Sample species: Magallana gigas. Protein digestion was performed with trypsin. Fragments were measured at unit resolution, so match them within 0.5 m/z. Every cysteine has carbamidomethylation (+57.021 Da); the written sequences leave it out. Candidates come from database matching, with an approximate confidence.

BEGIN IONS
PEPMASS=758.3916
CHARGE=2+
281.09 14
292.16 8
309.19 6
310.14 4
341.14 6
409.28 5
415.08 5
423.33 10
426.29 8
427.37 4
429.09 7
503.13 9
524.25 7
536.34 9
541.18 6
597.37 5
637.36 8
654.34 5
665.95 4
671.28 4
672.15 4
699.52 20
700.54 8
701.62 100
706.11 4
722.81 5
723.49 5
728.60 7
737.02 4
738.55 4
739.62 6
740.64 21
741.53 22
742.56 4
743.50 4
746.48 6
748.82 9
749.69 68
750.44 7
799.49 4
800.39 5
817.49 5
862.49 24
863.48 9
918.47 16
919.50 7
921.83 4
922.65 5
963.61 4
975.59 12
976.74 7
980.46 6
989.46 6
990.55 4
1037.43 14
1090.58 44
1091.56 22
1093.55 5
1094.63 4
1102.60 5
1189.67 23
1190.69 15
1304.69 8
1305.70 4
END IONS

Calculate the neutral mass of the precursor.
Result 1514.769 Da; calc: (m/z − 1.00728) × 2.

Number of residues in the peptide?
Residue count: 12.

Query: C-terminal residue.
Lysine, written K.

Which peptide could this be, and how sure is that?
NPDVDLYYIYLK
Estimated confidence: 0.99

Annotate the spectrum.
309.19 b3-H2O
409.28 b4-NH3
423.33 y3
426.29 b4
524.25 b5-NH3
536.34 y4
541.18 b5
637.36 b6-NH3
654.34 b6
699.52 y5
700.54 y5 M+1
701.62 y11 2+
749.69 parent-H2O 2+
799.49 b7-H2O
800.39 b7-NH3
817.49 b7
862.49 y6
863.48 y6 M+1
975.59 y7
976.74 y7 M+1
980.46 b8
1090.58 y8
1091.56 y8 M+1
1093.55 b9
1189.67 y9
1190.69 y9 M+1
1304.69 y10
1305.70 y10 M+1

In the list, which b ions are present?
b4, b5, b6, b7, b8 and b9.

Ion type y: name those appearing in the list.
y3, y4, y5, y6, y7, y8, y9, y10 and y11.

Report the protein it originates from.
protein-tyrosine-phosphatase (A0A8W8J8L1), residues 260 to 271; it is shared, with other genes numbering 1.